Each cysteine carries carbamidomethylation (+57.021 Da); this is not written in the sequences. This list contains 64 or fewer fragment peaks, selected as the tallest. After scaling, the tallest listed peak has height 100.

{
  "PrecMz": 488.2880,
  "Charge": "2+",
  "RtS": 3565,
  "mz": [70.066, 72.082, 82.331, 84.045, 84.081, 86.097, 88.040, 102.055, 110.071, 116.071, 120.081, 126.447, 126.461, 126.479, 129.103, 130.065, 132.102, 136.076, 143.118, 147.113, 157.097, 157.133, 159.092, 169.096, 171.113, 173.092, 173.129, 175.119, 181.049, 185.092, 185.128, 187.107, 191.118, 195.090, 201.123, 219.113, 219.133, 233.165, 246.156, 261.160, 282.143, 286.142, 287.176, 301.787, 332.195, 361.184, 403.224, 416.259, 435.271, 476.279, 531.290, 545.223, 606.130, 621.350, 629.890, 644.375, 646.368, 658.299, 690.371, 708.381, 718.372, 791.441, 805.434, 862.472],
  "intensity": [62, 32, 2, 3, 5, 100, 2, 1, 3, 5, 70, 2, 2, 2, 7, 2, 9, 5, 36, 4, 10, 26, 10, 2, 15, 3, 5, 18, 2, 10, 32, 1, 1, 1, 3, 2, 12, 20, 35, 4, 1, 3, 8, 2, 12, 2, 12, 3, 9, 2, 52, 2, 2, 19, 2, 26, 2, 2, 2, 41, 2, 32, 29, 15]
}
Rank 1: IAFLGIDAR, probability 90%
Modified residues: none
Calculated mass: 974.5549 Da
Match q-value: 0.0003
Source protein: PhoD-like phosphatase domain-containing protein (SMACR_02810, A0A8S9A028)
Residues: 483-491
Order not shown by the fragments: G5-I6
Annotation: imm(L/I) = 86.10, imm(D) = 88.04, imm(F) = 120.08, int. LG-CO = 143.12, a2 = 157.13, int. LG = 171.11, y1 = 175.12, b2 = 185.13, int. AF-CO = 191.12, int. AF = 219.11, int. FL-CO = 233.17, y2 = 246.16, int. FL = 261.16, int. GID = 286.14, b3 = 332.20, y3 = 361.18, y5 = 531.29, y6 = 644.38, y7 = 791.44, y8 = 862.47

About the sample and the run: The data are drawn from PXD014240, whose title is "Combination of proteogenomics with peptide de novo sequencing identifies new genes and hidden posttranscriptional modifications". Species of origin: Sordaria macrospora. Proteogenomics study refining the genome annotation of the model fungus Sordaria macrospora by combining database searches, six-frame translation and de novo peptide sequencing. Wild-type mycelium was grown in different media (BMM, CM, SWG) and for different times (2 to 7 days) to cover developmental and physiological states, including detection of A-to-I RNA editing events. Sample conditions: strain: R19027 (wild type); genotype: wild type; genome: PRJNA391581; material: mycelium; time: 7 days; medium: BMM liquid medium; method: trypsin digestion, pH 8. Digestion protease: trypsin.